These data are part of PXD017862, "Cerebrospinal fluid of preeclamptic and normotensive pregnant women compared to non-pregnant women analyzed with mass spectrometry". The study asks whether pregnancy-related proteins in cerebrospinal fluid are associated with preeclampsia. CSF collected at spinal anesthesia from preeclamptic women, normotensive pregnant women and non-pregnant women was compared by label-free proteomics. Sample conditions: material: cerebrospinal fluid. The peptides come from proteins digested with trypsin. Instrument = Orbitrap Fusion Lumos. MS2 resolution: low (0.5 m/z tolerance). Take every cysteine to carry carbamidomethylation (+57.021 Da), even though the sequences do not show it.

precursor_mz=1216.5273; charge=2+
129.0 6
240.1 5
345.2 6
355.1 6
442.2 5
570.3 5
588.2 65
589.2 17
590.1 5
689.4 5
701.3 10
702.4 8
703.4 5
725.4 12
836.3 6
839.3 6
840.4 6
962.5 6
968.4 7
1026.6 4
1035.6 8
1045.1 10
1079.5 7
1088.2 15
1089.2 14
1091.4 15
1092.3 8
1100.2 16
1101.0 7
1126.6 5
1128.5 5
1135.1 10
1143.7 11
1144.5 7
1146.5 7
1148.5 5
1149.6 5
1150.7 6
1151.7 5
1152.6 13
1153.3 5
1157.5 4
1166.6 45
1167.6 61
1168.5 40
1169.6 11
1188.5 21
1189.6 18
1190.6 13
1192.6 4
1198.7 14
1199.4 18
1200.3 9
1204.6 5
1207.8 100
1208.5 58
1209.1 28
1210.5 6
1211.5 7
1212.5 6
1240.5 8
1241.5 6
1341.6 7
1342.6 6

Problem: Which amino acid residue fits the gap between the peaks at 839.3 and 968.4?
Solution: Observed difference: 129.1. Matching residue: glutamate (E). Residue mass: 129.0.

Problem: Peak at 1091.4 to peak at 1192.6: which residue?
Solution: Gap 101.2: threonine (T), residue mass 101.0.

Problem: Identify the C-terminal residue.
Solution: That is lysine (K).

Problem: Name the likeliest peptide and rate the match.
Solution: EKSSQESGEETGSQENHPQESK, confident

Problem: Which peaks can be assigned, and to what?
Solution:
y1-H2O: 129.0
b2-H2O: 240.1
y5-H2O: 570.3
y5: 588.2
y5 isotope: 589.2
b6: 689.4
y6: 725.4
y7: 839.3
y8: 968.4
b19 2+ or y19-H2O 2+: 1035.6
y20 2+: 1088.2
b10: 1091.4
b10 isotope: 1092.3
b20 2+: 1100.2
b11: 1192.6
prec-H2O 2+: 1207.8
prec-NH3 2+: 1208.5
y11: 1240.5
y11 isotope: 1241.5
y12: 1341.6
y12 isotope: 1342.6

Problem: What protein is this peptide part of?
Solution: Secretogranin-1 (CHGB, P05060), residues 233 to 254.